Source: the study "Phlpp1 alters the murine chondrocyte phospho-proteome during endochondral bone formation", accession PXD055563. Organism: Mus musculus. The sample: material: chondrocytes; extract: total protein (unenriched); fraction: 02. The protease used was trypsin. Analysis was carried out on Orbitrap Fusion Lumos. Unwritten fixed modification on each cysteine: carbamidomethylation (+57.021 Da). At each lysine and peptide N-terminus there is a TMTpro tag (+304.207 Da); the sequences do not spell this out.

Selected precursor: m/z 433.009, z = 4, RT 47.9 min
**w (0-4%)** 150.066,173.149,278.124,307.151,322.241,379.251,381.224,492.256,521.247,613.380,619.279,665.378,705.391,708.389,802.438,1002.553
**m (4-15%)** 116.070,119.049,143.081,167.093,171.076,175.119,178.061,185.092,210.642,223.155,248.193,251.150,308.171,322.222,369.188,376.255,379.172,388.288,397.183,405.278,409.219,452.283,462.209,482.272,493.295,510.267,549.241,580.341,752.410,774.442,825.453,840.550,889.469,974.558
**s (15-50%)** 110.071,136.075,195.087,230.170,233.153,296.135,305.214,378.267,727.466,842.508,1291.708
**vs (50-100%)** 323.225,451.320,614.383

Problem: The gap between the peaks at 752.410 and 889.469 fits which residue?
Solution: The match is histidine (H): gap 137.059, residue mass 137.059.

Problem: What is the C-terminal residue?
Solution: Lysine, K.

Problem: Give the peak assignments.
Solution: 451.320 is y1+; 614.383 is y2+; 727.466 is y3+; 840.550 is y4+; 493.295 is b2+; 752.410 is b5+; 889.469 is b6+; 1002.553 is b7+; 974.558 is a7+; 278.124 is int. TGH-H2O; 296.135 is int. TGH; 308.171 is int. GHL; 397.183 is int. TTGH; 409.219 is int. TGHL; 110.071 is imm H; 136.075 is imm Y; 305.214 is tag ion

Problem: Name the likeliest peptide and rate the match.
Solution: STTTGHLIYK
Confidence: confident

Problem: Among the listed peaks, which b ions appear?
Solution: b2, b5, b6 and b7.

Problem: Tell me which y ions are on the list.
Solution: y1, y2, y3 and y4.

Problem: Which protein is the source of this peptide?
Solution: Elongation factor 1-alpha 1 (Eef1a1, P10126), residues 21 to 30 (shared; other genes: 1).